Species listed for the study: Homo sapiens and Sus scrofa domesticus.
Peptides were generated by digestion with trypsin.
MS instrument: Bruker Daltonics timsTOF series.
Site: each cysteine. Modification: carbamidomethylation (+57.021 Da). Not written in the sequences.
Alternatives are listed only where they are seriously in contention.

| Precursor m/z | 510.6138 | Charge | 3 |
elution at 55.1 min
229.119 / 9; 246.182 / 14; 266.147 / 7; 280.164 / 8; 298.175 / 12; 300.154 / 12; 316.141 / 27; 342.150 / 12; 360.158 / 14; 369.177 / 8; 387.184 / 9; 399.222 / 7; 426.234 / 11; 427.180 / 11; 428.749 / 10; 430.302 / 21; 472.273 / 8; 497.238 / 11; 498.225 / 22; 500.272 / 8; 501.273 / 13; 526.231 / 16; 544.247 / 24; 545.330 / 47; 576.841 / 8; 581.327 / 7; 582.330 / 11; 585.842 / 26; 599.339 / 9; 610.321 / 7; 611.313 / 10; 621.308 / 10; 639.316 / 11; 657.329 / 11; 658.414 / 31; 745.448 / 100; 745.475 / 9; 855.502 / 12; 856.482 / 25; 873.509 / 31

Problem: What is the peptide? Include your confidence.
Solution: EVMPSIQSLDALVK (99%)

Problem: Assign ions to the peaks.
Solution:
b(2): 229.119
y(2): 246.182
int PSI-H2O: 280.164
int PSI: 298.175
int LDA: 300.154
b(3)-H2O: 342.150
b(3): 360.158
int DALV: 399.222
int PSIQ: 426.234
y(8)-NH3^2: 428.749
y(4): 430.302
b(5)-H2O: 526.231
b(5): 544.247
y(5): 545.330
y(11)-H2O^2: 576.841
y(11)^2: 585.842
b(6)-H2O: 639.316
b(6): 657.329
y(6): 658.414
y(7): 745.448
y(8)-H2O: 855.502
y(8)-NH3: 856.482
y(8): 873.509

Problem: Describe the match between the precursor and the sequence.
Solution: The theoretical m/z is 510.6130, which gives an error of +1.6 ppm.

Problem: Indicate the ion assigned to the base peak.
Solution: m/z 745.448 corresponds to y(7), i.e. the last 7 residues (SLDALVK), charge 1+.

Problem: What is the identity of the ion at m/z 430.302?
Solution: mz=430.302; ion=y(4); description=the last 4 residues (ALVK), charge 1+